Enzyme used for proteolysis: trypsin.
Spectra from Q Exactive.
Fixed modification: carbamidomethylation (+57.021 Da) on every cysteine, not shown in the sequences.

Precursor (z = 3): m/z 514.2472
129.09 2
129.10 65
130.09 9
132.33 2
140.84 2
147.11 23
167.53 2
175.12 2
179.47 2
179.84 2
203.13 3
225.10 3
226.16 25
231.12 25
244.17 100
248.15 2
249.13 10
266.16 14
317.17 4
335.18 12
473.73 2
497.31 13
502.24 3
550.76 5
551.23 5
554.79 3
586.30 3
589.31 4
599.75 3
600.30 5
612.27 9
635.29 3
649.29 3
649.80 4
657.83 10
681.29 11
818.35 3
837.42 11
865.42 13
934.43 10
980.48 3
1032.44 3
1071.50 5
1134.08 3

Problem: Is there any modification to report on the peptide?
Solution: Yep: phosphorylation on S3.

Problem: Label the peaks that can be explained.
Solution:
- y1 +K, 147.11
- y2 +P, 244.17
- y5 +GPV, 497.31
- y10++, 554.79
- b2 +KH, 266.16
- b9++, 551.23
- b10++ +P, 599.75
- b11++ +V, 649.29
- y1-H2O, 129.10
- y1-NH3, 130.09
- y2-H2O, 226.16
- y11-H3PO4++, 589.31
- y12-H3PO4++, 657.83
- b2-H2O, 248.15
- b2-NH3, 249.13
- b3-H3PO4, 335.18
- b8-H3PO4++, 473.73
- b9-H3PO4++, 502.24
- b10-H3PO4++, 550.76
- b11-H3PO4++, 600.30
- int PDRQD, 612.27
- b11++ isotope, 649.80

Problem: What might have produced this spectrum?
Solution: KHS[Phospho]PDRQDGPVPK
Estimated probability: 0.99